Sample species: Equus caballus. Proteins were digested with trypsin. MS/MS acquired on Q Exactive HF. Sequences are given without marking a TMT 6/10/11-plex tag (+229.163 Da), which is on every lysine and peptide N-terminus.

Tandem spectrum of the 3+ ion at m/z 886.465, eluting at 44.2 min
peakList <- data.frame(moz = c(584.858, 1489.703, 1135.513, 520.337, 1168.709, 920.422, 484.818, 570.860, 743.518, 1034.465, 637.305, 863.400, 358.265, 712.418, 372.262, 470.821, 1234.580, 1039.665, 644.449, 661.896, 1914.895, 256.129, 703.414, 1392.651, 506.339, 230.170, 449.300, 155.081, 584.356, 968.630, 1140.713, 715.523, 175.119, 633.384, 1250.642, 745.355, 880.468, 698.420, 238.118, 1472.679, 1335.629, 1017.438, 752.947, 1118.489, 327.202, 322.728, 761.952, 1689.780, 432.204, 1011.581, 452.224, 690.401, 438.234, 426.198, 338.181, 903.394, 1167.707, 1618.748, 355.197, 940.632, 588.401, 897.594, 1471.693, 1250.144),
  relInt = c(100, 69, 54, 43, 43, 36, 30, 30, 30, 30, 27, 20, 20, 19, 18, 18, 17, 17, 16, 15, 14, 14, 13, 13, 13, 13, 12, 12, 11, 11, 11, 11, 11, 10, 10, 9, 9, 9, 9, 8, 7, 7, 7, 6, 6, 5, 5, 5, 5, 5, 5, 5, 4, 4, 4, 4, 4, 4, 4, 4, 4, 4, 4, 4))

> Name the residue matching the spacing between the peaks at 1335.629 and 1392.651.
Subtraction gives 57.022, which matches the residue mass of glycine (G) (57.021).

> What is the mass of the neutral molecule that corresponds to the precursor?
M = (m/z − 1.00728) × 3 = 2656.373 Da.

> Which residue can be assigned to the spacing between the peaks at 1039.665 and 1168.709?
Observed difference: 129.044. Matching residue: glutamate (E). Residue mass: 129.043.

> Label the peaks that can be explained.
y1 175.119, y2 338.181, y3 452.224, y5 637.305, y7 863.400, y7^2 432.204, y8 920.422, y9 1034.465, y10 1135.513, y11 1234.580, y12 1335.629, y13 1392.651, y14 1489.703, y14^2 745.355, y15 1618.748, y16 1689.780, y19 1914.895, b2 644.449, b2^2 322.728, b3 743.518, b3^2 372.262, b5 897.594, b5^2 449.300, b6 968.630, b6^2 484.818, b7 1039.665, b7^2 520.337, b8 1168.709, b8^2 584.858, b9^2 633.384, b10^2 661.896, b11^2 712.418, b12^2 761.952, y8-NH3 903.394, y9-NH3 1017.438, y10-NH3 1118.489, y14-H2O 1471.693, y14-NH3 1472.679, b11-H2O^2 703.414, b12-H2O^2 752.947, a3 715.523, a6 940.632, a8 1140.713, precursor-H2O^3 880.468, internal PG 155.081, internal PGT-H2O 238.118, internal PGT 256.129, internal PGTV 355.197, internal PGAAE 426.198, intact tag 230.170

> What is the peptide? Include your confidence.
GKVPGAAEPGTVTNGPEGQNYR (very high, 99%)

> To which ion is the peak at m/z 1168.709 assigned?
At m/z 1168.709: b8, corresponding to the first 8 residues (GKVPGAAE), charge 1+.